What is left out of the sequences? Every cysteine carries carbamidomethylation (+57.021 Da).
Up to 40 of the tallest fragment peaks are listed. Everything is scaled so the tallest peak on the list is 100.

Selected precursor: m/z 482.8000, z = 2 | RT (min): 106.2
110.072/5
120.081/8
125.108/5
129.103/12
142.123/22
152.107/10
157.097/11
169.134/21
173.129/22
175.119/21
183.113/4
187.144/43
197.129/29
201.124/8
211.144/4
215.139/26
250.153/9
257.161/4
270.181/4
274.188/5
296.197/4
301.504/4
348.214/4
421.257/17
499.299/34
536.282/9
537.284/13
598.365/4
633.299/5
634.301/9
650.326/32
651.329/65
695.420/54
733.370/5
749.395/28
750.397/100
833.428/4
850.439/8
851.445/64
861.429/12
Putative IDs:
1. GVLPVPAGVR 0.99
PTMs: none; Chemical formula: C44H77N13O11; Calculated monoisotopic mass: 963.5866 Da; Intensity explained: 22%; Bond coverage: 6 of 9; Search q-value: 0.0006; From protein: Enolase-phosphatase E1 (ENOPH1, A0A1L1RQM2); Organism: Gallus gallus; Observed mass: 963.585 Da; Order taken from the database: G1-V2, P6-G8
Matched peaks: a_2 129.103 | b_2 157.097 | y_1 175.119 | y_5(2+) 250.153 | y_2-NH3 257.161 | b_3 270.181 | y_2 274.188 | y_7(2+) 348.214 | y_5 499.299 | y_6 598.365 | y_7 695.420

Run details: Sample details: organism: Gallus gallus; fraction: high-pH fraction 7. Digestion protease: trypsin. The instrument was Q Exactive, and the fragmentation method was HCD.